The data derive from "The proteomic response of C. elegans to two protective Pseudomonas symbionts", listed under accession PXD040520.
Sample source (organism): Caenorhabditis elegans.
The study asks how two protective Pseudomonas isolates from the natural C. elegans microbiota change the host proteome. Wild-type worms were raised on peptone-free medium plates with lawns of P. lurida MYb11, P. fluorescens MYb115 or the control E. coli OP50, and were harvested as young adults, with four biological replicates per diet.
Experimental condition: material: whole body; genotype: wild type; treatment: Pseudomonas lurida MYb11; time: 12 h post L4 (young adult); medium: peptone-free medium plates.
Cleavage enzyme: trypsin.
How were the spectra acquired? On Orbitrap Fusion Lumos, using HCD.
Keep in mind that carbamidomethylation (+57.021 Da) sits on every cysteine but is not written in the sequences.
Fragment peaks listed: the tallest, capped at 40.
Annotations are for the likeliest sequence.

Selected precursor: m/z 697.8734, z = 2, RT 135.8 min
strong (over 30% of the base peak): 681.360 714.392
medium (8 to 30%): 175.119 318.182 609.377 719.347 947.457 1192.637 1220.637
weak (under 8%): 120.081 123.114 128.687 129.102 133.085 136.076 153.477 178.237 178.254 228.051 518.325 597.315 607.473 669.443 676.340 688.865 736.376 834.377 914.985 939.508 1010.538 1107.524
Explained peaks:
  175.119 y(1) +R
  714.392 y(6)
  318.182 b(3) +GLF
  681.360 b(6) +IID(na)
  1220.637 b(11)
  834.377 y(7)-NH3
  947.457 y(8)-NH3
  1192.637 a(11)
  688.865 precursor-H2O++
  120.081 immonium F
What it could be:
  GLFIIDPSQNLR, carrying a sodium ion in place of a proton (+21.982 Da) at an undetermined site 40%
Neutral mass: 1393.732 Da